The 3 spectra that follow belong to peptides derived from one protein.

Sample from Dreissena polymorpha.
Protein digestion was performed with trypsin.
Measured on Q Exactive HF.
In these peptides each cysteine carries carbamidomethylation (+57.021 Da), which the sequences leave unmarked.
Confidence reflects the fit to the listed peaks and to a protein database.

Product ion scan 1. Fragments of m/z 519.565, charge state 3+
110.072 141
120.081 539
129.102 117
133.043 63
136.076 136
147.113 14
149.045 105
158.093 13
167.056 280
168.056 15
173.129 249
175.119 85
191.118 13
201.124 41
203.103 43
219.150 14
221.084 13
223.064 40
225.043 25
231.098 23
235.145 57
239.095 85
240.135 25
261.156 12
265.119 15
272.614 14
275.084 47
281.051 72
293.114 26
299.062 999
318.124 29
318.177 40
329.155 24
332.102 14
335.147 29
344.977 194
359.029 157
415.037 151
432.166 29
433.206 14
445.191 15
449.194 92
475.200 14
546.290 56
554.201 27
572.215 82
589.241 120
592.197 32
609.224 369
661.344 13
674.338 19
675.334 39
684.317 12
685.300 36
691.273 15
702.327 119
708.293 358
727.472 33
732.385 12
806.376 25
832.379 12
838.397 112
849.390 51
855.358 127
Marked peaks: 120.081 -> imm. F, 133.043 -> imm. C(cam), 158.093 -> y1-NH3, 175.119 -> y1, 240.135 -> b2-H2O, 318.124 -> y2-NH3, 332.102 -> internal GCN, 335.147 -> y2, 432.166 -> y3-NH3, 445.191 -> internal GCNL, 449.194 -> y3, 475.200 -> b4, 572.215 -> b5-NH3, 589.241 -> b5, 592.197 -> y4-NH3, 609.224 -> y4, 684.317 -> b6-H2O, 685.300 -> b6-NH3, 691.273 -> y5-NH3, 702.327 -> b6, 708.293 -> y5, 849.390 -> b7, 855.358 -> y6
Best hit: KEGCNLFVCNCR
Match confidence: 99%
Likely interfering peptide: TVYELDGNK/2 at m/z 519.76, with 147.113 -> y1, 201.124 -> b2, 261.156 -> y2, 318.177 -> y3, 433.206 -> y4, 546.290 -> y5, 675.334 -> y6, 838.397 -> y7

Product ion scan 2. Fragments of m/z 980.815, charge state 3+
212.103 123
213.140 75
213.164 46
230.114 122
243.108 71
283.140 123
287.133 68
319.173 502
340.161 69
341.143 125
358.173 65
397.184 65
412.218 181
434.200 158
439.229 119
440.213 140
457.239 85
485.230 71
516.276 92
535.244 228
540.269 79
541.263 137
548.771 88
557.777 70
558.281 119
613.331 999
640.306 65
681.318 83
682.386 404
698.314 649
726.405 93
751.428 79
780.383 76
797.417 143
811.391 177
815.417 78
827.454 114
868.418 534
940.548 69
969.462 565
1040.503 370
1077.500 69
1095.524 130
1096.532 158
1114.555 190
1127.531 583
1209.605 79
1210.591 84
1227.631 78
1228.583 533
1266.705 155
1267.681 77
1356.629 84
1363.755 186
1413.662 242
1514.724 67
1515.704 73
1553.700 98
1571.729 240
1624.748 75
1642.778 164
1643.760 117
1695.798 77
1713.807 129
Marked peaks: 212.103 -> b2-H2O, 230.114 -> b2, 243.108 -> internal GGQ, 283.140 -> b3-H2O, 287.133 -> internal TGQ, 319.173 -> y3, 340.161 -> b4-H2O, 341.143 -> b4-NH3, 358.173 -> b4, 434.200 -> y4, 439.229 -> b5-H2O, 440.213 -> b5-NH3, 457.239 -> b5, 485.230 -> y9++, 535.244 -> y5, 541.263 -> b6-NH3, 558.281 -> b6, 698.314 -> y6, 797.417 -> b9-H2O, 811.391 -> y7, 815.417 -> b9, 868.418 -> y8, 969.462 -> y9, 1040.503 -> y10, 1096.532 -> b13-H2O, 1114.555 -> b13, 1127.531 -> y11, 1209.605 -> b14-H2O, 1210.591 -> b14-NH3, 1227.631 -> b14, 1228.583 -> y12, 1356.629 -> y13, 1413.662 -> y14, 1514.724 -> y15, 1553.700 -> y16-H2O, 1571.729 -> y16, 1624.748 -> y17-H2O, 1642.778 -> y17, 1713.807 -> y18
Best hit: QTAGVTGTVGGQGIAAGTGQTSATGIYTDSGR
Match confidence: 99%
Likely interfering peptide: GVDKLCYGTTPGQNSPPQTLTLPPNSAK/3 at m/z 981.16, with 516.276 -> y5, 613.331 -> y6, 940.548 -> y9, 1266.705 -> y12, 1363.755 -> y13

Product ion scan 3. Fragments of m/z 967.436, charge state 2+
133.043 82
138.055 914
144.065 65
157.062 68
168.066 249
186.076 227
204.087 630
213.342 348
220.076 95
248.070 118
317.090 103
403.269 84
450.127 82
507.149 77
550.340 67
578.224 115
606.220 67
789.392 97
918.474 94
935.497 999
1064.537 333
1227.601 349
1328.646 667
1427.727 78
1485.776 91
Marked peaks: 133.043 -> a1, 220.076 -> a2, 248.070 -> b2, 317.090 -> b3-H2O, 403.269 -> y3, 450.127 -> b4, 507.149 -> b5, 550.340 -> y4, 578.224 -> a6, 606.220 -> b6, 918.474 -> y8-NH3, 935.497 -> y8, 1064.537 -> y9, 1227.601 -> y10, 1328.646 -> y11, 1427.727 -> y12
Best hit: CSSDGVTYEPNSSFQKK
Match confidence: 99%

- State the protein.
  Uncharacterized protein (DPMN_031328, A0A9D4M2D1).

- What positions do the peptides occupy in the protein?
  CSSDGVTYEPNSSFQKK (38-54), KEGCNLFVCNCR (54-65), QTAGVTGTVGGQGIAAGTGQTSATGIYTDSGR (87-118).

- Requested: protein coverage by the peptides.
  Residues covered: 60; residues in the protein: 179; coverage: 34%.